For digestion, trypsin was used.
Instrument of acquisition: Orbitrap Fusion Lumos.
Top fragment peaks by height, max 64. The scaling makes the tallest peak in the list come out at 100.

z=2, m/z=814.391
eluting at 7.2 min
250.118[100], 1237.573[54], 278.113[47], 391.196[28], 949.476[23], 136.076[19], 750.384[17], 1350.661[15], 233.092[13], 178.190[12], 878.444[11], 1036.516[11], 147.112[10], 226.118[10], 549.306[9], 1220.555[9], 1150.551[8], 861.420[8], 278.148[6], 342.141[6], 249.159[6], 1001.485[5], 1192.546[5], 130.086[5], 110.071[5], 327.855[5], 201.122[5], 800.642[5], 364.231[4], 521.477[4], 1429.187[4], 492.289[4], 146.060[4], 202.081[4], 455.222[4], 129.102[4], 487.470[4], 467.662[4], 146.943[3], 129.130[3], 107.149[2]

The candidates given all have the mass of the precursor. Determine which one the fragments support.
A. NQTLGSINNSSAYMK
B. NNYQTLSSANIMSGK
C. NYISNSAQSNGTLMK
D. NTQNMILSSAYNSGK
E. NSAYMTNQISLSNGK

C, NYISNSAQSNGTLMK.

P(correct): 0.99
Interpreted peaks: {"a2+": 250.118, "y12+": 1237.573, "b2+": 278.113, "b3+": 391.196, "y9+": 949.476, "imm. Y": 136.076, "y7+": 750.384, "y13+": 1350.661, "y8+": 878.444, "y10+": 1036.516, "y1+": 147.112, "y5+": 549.306, "y12-NH3+": 1220.555, "y11+": 1150.551, "y8-NH3+": 861.420, "y2+": 278.148, "y1-NH3+": 130.086, "internal-IS": 201.122, "y4+": 492.289, "internal-SN": 202.081, "y1-H2O+": 129.102}